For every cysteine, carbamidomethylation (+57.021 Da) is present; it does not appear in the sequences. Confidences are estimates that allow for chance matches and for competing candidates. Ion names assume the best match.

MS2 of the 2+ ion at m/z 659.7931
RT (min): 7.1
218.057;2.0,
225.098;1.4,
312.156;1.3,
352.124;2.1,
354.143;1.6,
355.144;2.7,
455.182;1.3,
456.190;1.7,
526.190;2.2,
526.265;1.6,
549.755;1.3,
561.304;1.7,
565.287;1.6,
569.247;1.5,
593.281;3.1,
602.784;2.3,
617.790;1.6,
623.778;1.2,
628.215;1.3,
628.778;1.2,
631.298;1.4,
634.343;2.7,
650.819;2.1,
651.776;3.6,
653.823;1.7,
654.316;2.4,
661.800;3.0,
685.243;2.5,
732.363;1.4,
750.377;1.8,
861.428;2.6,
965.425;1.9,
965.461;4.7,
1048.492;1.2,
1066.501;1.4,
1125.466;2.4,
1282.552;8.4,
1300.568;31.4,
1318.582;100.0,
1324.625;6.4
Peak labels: {"a2": 225.098, "b3": 354.143, "b4": 455.182, "y11-H2O^2+": 593.281, "y6": 634.343, "b6": 685.243, "y7-NH3": 732.363, "y9": 965.461, "y10-H2O": 1048.492, "y10": 1066.501, "precursor": 1318.582}
Candidates:
1) DHTTDDTTGSIR: probable
Modified residues: none | Mass error: -6.1 ppm | Share of listed intensity explained: 56% | Bond coverage: 4 of 11

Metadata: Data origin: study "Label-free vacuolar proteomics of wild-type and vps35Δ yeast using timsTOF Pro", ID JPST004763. Organism of origin: Saccharomyces cerevisiae. Sample conditions: strain: BY4741; material: isolated vacuoles; genotype: vps35 deletion; time: stationary phase. Proteolytic enzyme: trypsin. Instrument: timsTOF Pro.